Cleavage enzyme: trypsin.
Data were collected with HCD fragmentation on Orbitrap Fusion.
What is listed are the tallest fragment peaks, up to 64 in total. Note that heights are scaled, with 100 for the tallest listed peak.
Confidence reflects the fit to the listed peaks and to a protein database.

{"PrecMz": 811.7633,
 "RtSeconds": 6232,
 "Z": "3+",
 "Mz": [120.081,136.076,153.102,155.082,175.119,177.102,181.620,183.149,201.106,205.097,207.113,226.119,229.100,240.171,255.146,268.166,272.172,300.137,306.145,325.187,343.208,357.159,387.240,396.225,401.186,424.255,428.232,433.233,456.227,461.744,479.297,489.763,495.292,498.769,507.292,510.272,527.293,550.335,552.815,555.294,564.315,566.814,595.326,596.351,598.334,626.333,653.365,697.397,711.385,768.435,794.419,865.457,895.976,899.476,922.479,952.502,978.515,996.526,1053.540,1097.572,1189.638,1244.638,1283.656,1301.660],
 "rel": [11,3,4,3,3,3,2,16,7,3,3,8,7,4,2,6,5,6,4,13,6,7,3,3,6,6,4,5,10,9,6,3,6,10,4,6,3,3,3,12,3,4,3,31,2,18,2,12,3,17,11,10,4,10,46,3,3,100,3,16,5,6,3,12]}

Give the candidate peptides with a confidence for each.
MPQVVAPAAGPIGFTPMATPGVAPR
Match confidence: 0.98
Alternative assignments: nothing close

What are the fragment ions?
120.081 -> imm. F | 155.082 -> internal GP | 175.119 -> y1 | 177.102 -> internal GF-28 | 201.106 -> a2 | 205.097 -> internal GF | 226.119 -> internal PQ | 229.100 -> b2 | 255.146 -> y2-17 | 268.166 -> internal VAP | 272.172 -> y2 | 300.137 -> internal PMA | 306.145 -> internal GFT | 325.187 -> internal PQV | 343.208 -> y3 | 357.159 -> b3 | 401.186 -> internal TPMA | 424.255 -> internal PQVV | 428.232 -> a4 | 456.227 -> b4 | 489.763 -> y10-18^2+ | 495.292 -> internal PQVVA | 498.769 -> y10^2+ | 507.292 -> internal PAAGPI | 555.294 -> b5 | 596.351 -> y6 | 598.334 -> a6 | 626.333 -> b6 | 697.397 -> y7 | 768.435 -> y8 | 794.419 -> b8 | 865.457 -> b9 | 899.476 -> y9 | 922.479 -> b10 | 978.515 -> y10-18 | 996.526 -> y10 | 1097.572 -> y11 | 1189.638 -> b13 | 1244.638 -> y12 | 1283.656 -> y13-18 | 1301.660 -> y13

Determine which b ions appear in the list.
b2, b3, b4, b5, b6, b8, b9, b10 and b13.